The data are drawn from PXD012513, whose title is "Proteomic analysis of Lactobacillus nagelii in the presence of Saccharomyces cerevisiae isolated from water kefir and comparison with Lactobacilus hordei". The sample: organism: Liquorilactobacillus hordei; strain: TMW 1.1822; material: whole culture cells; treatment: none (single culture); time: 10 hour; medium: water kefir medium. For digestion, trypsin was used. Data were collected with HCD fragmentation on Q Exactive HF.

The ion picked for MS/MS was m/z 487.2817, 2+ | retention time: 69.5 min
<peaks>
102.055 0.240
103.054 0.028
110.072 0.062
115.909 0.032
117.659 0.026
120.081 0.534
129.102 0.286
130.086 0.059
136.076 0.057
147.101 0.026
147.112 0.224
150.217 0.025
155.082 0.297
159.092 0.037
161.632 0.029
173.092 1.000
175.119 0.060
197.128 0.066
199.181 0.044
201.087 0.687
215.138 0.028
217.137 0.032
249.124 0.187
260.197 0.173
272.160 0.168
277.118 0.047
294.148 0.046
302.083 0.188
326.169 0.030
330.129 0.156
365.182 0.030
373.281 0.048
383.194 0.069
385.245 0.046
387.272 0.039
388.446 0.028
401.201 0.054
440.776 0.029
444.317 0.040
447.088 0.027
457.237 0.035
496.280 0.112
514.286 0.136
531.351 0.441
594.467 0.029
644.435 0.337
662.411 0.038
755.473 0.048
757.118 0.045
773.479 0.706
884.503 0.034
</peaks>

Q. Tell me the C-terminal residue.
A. K (lysine).

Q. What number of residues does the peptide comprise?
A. Residues: 9.

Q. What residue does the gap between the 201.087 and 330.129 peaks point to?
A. The interval measures 129.042 and matches glutamate (E), residue mass 129.043.

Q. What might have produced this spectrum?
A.
* AEEISALIK (near certain, 99%)

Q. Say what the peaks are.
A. y1 = 147.112, y2 = 260.197, y3 = 373.281, y4 = 444.317, y5 = 531.351, y6 = 644.435, y7 = 773.479, b2 = 201.087, b3 = 330.129, y1-H2O = 129.102, y1-NH3 = 130.086, y7-H2O = 755.473, y8-H2O = 884.503, a2 = 173.092, internal-ISA = 272.160, internal-ISAL = 385.245, internal-EISA = 401.201, imm E = 102.055

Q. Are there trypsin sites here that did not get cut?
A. There are none.

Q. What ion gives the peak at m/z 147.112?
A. The signal at m/z 147.112 is annotated y1: the last residue (K), charge 1+.

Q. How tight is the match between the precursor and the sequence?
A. The computed m/z is 487.2819; the error is therefore -0.3 ppm.